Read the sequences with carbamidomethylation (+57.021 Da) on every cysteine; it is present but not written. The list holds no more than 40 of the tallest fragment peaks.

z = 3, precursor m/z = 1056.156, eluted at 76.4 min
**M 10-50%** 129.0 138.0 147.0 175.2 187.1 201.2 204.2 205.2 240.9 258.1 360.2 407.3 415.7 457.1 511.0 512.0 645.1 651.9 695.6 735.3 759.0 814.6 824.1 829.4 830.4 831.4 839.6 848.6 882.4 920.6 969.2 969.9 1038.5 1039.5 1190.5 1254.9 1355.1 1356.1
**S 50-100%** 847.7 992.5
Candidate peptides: unidentified
Observed mass: 3165.446 Da

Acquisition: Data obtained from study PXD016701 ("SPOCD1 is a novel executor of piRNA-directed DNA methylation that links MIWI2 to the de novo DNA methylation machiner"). Source species: Mus musculus. Sample conditions: material: foetal testis; time: embryonic day 16.5; genotype: wild type; treatment: benzonase; extract: anti-HA immunoprecipitation. The proteins had been digested by trypsin. Note that the data were acquired on Orbitrap Fusion Lumos with HCD fragmentation. Fragment tolerance: 0.5 m/z.